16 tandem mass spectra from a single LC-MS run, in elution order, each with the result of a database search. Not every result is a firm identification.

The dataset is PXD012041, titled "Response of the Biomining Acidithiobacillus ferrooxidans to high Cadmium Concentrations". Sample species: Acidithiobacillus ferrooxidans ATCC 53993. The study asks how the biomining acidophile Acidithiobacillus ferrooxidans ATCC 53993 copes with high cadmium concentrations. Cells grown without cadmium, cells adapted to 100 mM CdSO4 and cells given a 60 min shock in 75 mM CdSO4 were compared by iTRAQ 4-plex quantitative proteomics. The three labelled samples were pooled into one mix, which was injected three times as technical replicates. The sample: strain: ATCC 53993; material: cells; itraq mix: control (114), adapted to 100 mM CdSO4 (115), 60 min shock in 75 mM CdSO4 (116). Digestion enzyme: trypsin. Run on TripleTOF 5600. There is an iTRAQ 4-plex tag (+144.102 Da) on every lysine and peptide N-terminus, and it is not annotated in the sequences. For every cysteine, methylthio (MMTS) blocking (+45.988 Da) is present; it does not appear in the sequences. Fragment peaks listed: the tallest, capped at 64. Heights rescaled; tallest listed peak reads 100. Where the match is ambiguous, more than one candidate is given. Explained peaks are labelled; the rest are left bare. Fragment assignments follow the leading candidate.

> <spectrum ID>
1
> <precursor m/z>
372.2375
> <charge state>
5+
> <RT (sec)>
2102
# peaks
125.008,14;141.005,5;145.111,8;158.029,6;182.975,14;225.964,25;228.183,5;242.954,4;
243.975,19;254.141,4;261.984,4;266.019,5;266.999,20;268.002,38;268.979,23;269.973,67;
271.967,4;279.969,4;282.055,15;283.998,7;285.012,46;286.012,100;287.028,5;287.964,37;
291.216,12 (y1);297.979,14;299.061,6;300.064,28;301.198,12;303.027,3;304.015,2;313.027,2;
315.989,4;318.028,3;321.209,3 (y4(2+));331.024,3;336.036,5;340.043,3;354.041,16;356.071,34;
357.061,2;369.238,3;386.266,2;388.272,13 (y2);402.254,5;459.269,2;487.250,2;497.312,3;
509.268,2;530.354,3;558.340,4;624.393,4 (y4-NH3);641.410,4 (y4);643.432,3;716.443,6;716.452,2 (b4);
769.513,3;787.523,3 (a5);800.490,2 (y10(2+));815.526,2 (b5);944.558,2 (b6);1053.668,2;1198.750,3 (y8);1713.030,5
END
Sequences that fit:
1) IKEGVEKPRPK | 90%
Mods: only the fixed ones; Formula: C73[13C]12H149N21[15N]4O20; Error: -9.9 ppm; Cleavages seen: 8 of 10; Organism: Acidithiobacillus ferrooxidans

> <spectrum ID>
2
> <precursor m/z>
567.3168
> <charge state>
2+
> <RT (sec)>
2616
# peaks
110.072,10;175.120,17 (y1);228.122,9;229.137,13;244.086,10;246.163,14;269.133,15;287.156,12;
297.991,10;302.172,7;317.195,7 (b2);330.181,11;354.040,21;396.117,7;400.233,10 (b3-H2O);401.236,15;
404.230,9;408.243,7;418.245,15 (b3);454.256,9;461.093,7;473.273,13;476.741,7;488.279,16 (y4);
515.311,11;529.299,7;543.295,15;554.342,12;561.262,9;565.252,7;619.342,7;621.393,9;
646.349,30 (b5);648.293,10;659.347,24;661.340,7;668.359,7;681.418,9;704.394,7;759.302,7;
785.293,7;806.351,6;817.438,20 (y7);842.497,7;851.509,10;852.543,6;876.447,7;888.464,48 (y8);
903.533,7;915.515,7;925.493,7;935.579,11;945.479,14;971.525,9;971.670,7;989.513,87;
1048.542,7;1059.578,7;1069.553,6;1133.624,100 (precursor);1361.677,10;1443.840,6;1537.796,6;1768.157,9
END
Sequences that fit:
1) TATVELAER | 99%
Mods: only the fixed ones; Formula: C45[13C]3H84N13[15N]O17; Error: -1.7 ppm; Cleavages seen: 5 of 8; Organism: Acidithiobacillus ferrooxidans

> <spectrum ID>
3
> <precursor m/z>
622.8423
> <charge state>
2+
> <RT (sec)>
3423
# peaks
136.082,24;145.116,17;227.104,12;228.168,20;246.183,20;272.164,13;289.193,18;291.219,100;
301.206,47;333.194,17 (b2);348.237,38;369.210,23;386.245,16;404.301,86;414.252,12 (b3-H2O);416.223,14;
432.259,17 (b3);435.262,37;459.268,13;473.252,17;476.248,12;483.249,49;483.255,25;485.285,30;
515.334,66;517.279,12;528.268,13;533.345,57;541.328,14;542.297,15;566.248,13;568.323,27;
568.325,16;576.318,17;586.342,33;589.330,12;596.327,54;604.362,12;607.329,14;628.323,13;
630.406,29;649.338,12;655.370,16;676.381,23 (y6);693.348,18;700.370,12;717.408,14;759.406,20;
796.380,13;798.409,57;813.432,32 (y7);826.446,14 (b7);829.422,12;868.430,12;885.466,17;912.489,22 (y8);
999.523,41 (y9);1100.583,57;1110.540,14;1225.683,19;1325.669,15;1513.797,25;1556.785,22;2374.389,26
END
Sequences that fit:
1) TSVHSLGFPR | 90%
Mods: only the fixed ones; Formula: C53[13C]3H89N16[15N]O15; Error: -7.6 ppm; Cleavages seen: 5 of 9; Organism: Acidithiobacillus ferrooxidans

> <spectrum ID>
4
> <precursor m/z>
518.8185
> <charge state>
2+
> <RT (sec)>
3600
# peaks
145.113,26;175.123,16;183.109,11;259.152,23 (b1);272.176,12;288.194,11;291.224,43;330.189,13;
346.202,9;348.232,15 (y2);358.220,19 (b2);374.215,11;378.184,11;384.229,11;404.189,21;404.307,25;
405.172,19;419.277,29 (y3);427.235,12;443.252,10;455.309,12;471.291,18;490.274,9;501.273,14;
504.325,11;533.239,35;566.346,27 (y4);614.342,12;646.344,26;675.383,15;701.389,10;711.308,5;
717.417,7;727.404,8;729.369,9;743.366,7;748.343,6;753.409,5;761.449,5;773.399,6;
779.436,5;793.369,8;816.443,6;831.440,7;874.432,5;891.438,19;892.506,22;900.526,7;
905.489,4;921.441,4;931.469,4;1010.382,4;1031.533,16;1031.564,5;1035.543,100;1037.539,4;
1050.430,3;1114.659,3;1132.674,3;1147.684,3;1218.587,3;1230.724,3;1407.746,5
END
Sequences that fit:
1) NVLFAGK | 90%
Mods: only the fixed ones; Formula: C43[13C]6H81N11[15N]2O11; Error: -9.3 ppm; Cleavages seen: 5 of 6

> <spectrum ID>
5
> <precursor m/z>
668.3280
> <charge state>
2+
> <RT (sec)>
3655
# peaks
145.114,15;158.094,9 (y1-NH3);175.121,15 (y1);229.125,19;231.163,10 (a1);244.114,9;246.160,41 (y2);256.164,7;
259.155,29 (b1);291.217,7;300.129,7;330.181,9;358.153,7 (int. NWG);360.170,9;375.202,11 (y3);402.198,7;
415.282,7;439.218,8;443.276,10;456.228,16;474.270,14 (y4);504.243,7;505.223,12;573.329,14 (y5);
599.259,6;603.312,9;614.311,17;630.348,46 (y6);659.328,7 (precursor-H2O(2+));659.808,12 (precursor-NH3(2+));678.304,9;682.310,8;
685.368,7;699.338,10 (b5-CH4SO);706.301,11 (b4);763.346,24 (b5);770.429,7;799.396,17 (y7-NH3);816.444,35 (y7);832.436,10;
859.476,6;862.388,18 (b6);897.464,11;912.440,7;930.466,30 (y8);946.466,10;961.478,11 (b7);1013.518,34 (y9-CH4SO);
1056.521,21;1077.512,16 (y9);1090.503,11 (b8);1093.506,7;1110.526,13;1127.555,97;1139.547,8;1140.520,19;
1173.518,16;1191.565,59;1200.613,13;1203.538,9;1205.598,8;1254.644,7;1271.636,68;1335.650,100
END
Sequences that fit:
1) NM[+15.9949]NWGVVEAR | 60%
2) NMNW[+15.9949]GVVEAR | 35%

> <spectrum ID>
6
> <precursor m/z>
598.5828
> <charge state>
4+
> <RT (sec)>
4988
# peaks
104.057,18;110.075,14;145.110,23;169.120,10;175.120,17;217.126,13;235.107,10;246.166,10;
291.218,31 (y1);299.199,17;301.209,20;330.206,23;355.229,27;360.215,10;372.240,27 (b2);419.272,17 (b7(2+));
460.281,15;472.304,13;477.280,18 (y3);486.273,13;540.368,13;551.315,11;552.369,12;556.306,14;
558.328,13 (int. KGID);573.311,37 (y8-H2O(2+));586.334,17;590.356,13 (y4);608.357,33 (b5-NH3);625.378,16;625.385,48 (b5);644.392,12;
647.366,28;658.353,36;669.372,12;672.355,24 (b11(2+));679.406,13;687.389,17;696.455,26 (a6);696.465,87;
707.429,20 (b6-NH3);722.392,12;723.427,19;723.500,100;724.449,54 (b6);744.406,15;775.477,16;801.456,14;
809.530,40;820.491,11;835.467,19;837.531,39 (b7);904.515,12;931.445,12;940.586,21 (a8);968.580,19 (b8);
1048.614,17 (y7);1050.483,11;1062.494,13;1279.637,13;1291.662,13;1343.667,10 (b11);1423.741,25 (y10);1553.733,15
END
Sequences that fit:
1) ARPVGVLMMEDEKGIDAK | 90%
Mods: only the fixed ones; Formula: C95[13C]9H179N26[15N]3O30S2; Error: -0.3 ppm; Cleavages seen: 9 of 17; Organism: Acidithiobacillus ferrooxidans

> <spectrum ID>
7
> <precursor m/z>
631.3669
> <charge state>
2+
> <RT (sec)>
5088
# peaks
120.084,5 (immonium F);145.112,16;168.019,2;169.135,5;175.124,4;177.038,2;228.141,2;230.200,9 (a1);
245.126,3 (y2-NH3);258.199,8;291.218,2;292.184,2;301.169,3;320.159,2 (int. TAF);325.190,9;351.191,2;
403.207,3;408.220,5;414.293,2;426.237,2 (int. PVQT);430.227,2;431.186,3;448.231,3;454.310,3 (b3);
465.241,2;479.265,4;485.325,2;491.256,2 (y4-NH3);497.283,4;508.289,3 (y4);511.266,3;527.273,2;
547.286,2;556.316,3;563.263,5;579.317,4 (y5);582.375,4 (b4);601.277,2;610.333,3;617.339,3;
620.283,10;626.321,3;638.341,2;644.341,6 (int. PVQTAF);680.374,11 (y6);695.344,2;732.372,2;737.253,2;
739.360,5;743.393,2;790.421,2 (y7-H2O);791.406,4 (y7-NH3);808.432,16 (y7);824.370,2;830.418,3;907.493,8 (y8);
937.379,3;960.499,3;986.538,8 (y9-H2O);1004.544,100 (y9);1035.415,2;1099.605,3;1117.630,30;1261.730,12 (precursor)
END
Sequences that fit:
1) LPVQTAFVSR | 99%
Mods: only the fixed ones; Formula: C55[13C]3H96N15[15N]O15; Error: -9.5 ppm; Cleavages seen: 6 of 9; Organism: Acidithiobacillus ferrooxidans

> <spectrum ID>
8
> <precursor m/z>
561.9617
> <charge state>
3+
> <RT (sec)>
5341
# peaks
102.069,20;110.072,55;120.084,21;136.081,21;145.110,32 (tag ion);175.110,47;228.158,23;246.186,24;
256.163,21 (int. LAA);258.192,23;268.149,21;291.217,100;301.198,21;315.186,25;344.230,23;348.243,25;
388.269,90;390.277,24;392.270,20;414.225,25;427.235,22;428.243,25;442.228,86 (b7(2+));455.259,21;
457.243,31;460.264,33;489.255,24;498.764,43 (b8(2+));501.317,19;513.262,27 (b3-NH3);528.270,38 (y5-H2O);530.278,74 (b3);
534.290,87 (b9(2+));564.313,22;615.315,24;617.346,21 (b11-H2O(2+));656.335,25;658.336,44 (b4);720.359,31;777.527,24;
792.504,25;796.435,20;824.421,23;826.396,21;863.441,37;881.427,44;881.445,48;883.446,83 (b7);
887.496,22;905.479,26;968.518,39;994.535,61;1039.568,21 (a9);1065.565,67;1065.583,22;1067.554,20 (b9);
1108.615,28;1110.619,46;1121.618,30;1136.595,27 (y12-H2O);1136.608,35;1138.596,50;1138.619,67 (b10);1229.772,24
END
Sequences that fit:
1) RNDQPAGLAAIVEAD | 90%
Mods: only the fixed ones; Formula: C68[13C]3H118N21[15N]O25; Error: -4.6 ppm; Cleavages seen: 6 of 14; Organism: Acidithiobacillus ferrooxidans

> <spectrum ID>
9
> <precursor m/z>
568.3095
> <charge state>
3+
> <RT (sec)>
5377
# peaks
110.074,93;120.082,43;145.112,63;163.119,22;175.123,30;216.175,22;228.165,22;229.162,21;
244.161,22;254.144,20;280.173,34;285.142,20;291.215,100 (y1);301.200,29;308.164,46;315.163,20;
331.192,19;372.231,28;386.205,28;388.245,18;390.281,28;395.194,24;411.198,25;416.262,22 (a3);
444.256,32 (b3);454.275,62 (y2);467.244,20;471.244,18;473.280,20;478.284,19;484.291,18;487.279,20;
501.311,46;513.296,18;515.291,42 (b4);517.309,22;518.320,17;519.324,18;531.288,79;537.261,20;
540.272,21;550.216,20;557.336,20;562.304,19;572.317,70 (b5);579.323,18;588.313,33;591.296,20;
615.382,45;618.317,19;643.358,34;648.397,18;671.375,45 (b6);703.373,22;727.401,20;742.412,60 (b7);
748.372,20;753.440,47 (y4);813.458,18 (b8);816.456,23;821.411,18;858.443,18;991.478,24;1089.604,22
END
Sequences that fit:
1) VAEAGVAAHWLYK | 99%
Mods: only the fixed ones; Formula: C75[13C]6H123N19[15N]2O19; Error: -22.3 ppm; Cleavages seen: 9 of 12

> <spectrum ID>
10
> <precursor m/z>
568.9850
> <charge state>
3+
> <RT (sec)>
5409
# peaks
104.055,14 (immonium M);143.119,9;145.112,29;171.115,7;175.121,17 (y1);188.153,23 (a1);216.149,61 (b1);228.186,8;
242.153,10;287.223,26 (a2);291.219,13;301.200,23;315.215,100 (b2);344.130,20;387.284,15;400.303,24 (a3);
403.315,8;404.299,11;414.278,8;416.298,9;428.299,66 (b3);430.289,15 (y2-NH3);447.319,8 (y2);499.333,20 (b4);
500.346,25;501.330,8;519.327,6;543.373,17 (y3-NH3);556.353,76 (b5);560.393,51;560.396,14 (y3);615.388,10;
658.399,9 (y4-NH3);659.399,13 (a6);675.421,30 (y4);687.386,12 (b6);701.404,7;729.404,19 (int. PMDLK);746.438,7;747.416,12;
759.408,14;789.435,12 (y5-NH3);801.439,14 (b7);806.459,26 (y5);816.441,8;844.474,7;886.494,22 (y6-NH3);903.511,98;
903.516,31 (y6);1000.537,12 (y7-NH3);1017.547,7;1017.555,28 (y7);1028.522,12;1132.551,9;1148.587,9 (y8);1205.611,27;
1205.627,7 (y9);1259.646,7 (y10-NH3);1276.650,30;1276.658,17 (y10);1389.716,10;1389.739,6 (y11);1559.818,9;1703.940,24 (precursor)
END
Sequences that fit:
1) AVIAGMNPMDLKR selected as M+1 | 90%
Mods: only the fixed ones; Formula: C68[13C]6H130N20[15N]2O19S2; Cleavages seen: 12 of 12

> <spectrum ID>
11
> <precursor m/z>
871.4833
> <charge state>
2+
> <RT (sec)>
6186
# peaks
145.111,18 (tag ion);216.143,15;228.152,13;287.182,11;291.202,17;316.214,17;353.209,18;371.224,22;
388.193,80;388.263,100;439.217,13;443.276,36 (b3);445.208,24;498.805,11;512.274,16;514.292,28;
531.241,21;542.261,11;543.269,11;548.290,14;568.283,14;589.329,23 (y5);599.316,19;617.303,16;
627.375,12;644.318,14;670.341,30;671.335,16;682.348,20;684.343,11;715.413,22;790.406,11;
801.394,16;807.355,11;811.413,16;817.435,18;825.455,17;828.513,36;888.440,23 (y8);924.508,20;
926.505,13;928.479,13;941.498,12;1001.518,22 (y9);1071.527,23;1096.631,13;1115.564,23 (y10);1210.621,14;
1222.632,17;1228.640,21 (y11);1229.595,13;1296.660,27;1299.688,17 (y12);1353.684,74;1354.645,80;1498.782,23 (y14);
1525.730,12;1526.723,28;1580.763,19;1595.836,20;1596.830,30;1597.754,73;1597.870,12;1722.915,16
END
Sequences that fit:
1) VAQALNLSPDELTAR | 90%
Mods: only the fixed ones; Formula: C72[13C]3H128N21[15N]O25; Error: +1.6 ppm; Cleavages seen: 7 of 14; Organism: Acidithiobacillus ferrooxidans

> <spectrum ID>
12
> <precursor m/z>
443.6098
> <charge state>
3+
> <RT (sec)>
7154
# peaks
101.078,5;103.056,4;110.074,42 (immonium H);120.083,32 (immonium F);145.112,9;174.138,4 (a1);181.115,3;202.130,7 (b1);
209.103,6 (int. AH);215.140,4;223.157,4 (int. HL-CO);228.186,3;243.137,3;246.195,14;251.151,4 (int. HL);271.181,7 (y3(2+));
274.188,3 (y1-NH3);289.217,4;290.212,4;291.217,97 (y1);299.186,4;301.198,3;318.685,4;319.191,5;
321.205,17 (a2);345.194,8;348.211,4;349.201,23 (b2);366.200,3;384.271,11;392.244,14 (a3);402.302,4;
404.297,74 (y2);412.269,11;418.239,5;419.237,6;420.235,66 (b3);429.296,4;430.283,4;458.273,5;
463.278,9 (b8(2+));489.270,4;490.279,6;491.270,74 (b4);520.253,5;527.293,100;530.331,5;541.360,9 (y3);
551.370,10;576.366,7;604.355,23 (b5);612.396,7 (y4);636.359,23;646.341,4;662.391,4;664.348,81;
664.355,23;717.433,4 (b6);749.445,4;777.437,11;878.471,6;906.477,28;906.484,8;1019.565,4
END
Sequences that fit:
1) GFAALIAHLK | 99%
Mods: only the fixed ones; Formula: C58[13C]6H105N15[15N]2O13; Error: -10.8 ppm; Cleavages seen: 9 of 9; Organism: Acidithiobacillus ferrooxidans

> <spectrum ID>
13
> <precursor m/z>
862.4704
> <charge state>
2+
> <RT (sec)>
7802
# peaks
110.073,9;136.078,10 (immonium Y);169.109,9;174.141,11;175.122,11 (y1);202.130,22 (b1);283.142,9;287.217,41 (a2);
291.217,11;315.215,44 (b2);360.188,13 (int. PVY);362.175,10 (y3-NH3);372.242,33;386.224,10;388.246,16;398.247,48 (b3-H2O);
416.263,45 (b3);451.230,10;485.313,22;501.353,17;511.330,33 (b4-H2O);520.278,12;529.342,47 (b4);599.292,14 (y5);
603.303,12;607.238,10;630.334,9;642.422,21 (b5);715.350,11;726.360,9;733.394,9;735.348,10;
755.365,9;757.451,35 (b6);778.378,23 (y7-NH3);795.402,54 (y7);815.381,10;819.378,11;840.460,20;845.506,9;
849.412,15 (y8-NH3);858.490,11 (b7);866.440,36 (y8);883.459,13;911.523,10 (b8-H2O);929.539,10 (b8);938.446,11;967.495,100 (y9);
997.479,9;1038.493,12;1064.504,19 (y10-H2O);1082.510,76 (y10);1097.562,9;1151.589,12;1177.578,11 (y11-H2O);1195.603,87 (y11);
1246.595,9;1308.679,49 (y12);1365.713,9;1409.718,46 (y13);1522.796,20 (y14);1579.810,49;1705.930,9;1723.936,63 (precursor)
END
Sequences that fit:
1) GITLIDTAPVYGFGR | 99%
Mods: only the fixed ones; Formula: C77[13C]3H126N19[15N]O22; Error: -9.5 ppm; Cleavages seen: 10 of 14; Organism: Acidithiobacillus ferrooxidans

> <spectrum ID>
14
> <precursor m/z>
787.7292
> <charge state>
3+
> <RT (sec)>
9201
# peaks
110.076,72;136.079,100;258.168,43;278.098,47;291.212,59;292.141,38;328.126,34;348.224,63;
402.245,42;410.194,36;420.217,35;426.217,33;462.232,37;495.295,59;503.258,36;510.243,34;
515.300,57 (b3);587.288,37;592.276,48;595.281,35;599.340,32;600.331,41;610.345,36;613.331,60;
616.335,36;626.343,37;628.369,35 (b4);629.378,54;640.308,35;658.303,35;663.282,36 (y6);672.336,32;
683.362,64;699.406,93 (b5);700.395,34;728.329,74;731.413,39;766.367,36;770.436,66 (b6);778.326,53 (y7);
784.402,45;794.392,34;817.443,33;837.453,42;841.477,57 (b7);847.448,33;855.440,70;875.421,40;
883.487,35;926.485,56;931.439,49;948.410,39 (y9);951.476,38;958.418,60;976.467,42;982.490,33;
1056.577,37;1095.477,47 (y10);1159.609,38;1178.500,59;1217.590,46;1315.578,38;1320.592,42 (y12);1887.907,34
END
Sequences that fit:
1) LQELAAALSPQFAVDAGDMNR | 90%
Mods: only the fixed ones; Formula: C99[13C]3H165N28[15N]O33S; Error: -10.9 ppm; Cleavages seen: 10 of 20; Organism: Acidithiobacillus ferrooxidans

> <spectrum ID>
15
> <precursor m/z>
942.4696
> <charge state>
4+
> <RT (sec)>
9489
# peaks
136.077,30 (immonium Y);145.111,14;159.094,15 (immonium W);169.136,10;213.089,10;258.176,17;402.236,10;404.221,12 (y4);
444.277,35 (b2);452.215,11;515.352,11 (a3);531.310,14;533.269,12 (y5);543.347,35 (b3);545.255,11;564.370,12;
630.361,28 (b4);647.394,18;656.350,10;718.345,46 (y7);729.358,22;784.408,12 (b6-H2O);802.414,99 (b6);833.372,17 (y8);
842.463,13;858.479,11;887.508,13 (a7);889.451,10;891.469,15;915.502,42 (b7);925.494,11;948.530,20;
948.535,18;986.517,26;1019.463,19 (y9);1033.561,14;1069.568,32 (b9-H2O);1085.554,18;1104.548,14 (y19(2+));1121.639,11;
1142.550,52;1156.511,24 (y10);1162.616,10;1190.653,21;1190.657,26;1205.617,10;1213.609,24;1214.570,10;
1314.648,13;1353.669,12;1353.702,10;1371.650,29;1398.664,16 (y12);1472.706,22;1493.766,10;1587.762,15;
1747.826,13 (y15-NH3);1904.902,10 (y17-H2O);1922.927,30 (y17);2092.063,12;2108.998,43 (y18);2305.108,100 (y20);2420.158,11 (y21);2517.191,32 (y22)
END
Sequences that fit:
1) IWVSGDLATYPDPVWGTPLRLEHWDNAEATGR | 99%
Mods: only the fixed ones; Formula: C169[13C]3H252N45[15N]O50; Error: -4.5 ppm; Cleavages seen: 18 of 31; Organism: Acidithiobacillus ferrooxidans

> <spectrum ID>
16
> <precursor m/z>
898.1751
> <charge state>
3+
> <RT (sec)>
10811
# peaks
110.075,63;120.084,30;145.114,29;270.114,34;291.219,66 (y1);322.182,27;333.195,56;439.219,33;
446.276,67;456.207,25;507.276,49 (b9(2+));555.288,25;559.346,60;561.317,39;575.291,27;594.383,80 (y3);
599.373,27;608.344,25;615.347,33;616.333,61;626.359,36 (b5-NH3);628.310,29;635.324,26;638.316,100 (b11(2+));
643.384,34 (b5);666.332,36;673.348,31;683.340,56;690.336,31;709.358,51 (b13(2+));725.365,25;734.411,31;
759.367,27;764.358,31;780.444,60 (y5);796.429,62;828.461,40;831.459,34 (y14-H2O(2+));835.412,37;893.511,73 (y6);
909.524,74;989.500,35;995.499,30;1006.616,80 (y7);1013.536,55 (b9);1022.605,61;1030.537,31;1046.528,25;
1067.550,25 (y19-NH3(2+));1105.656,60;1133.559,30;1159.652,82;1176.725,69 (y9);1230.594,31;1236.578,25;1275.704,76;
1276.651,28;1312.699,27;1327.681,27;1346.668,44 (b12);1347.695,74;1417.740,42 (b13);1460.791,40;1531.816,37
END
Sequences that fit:
1) RLAGTPASDFDAAVAVLIADFRK | 90%
Mods: only the fixed ones; Formula: C116[13C]6H198N32[15N]2O34; Error: +3.1 ppm; Cleavages seen: 11 of 22; Organism: Acidithiobacillus ferrooxidans